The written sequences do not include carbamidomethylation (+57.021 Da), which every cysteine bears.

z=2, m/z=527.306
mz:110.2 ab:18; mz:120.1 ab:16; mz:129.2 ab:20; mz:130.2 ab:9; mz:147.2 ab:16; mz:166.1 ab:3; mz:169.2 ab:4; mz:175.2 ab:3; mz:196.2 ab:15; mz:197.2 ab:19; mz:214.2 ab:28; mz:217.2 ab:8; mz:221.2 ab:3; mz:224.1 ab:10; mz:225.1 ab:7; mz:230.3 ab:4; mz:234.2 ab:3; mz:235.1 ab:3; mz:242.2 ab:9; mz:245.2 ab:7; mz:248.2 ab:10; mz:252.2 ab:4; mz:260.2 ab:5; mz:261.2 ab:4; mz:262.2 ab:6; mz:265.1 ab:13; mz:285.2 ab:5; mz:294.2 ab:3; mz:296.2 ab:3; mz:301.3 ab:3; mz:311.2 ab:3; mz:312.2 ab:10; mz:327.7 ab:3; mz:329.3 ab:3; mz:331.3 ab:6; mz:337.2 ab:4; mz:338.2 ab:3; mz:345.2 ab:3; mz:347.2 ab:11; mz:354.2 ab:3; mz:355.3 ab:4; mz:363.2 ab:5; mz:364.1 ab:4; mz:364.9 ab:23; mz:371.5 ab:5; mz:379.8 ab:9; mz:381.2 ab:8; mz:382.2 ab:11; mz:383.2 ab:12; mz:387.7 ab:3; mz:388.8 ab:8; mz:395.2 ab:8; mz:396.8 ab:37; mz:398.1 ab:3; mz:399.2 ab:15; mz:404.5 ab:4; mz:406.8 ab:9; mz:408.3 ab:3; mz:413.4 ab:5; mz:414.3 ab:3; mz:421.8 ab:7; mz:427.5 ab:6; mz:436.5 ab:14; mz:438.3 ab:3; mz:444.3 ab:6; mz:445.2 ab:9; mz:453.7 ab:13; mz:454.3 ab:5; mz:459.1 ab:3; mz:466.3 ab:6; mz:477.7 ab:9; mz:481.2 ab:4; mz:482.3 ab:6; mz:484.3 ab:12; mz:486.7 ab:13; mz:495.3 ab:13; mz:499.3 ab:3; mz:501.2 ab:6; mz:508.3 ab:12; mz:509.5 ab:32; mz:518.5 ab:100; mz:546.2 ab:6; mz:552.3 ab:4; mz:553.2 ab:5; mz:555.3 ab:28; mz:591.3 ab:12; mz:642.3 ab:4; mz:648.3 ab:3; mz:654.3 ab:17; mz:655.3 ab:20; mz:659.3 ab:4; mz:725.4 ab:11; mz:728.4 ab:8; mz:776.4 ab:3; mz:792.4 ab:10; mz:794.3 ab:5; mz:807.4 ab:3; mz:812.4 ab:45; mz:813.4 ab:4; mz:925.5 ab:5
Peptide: QLSAVAHSLK 0.99
Mods: none | Chemical formula: C46H80N14O14 | Calculated mass: 1052.5978 Da | Explained intensity: 41% | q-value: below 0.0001 | Observed mass: 1052.597 Da | Order not shown by the fragments: none
Annotation:
m/z 110.2: imm. H
m/z 147.2: y1
m/z 214.2: a2
m/z 224.1: b2-18
m/z 242.2: b2 or y2-18
m/z 260.2: y2
m/z 301.3: a3
m/z 312.2: b3-17
m/z 347.2: y3
m/z 382.2: b4-18
m/z 383.2: b4-17
m/z 406.8: y8(2+)
m/z 466.3: y4-18
m/z 481.2: b5-18
m/z 482.3: b5-17
m/z 484.3: y4
m/z 499.3: b5
m/z 518.5: parent-18(2+)
m/z 552.3: b6-18
m/z 553.2: b6-17
m/z 555.3: y5
m/z 654.3: y6
m/z 725.4: y7
m/z 776.4: b8-18
m/z 794.3: b8
m/z 812.4: y8
m/z 813.4: y8 13C
m/z 925.5: y9

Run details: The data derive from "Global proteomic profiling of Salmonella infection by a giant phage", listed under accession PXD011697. The biological material was derived from Salmonella phage SPN3US. The sample: material: cells; medium: M9CA medium with glucose. Proteins were proteolysed with trypsin. The mass spectrometer used for acquisition was Orbitrap Fusion Lumos. Expect fragment mass errors of up to 0.5 m/z.